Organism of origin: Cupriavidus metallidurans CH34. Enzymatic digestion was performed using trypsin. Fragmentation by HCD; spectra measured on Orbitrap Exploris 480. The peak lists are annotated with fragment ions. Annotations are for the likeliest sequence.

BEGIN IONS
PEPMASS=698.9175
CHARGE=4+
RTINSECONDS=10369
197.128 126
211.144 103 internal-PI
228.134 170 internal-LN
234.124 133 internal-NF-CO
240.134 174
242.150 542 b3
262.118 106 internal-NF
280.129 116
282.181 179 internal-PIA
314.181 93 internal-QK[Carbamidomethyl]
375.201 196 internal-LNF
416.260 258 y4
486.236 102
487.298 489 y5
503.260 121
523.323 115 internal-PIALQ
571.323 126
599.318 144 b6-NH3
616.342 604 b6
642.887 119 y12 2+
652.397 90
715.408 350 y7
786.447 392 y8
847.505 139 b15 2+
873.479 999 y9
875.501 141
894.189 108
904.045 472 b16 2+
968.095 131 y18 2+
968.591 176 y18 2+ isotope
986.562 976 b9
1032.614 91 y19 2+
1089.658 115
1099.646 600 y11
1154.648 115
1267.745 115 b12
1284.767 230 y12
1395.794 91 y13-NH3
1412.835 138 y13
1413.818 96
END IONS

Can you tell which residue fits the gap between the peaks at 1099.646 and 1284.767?
The gap equals 185.121 and corresponds to lysine (K) with carbamidomethylation, which has a residue mass of 185.116.

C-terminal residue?
It is arginine (R).

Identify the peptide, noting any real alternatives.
{"IGALNFLEKPIALQK[Carbamidomethyl]LLSAVEAGLAR": "90%"}

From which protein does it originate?
Two-component system response regulator(CheY-like receiver) (Rmet_3559, Q1LHE5), residues 95 to 120.

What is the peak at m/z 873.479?
m/z 873.479 is due to y9, that is, the last 9 residues (SAVEAGLAR), charge 1+.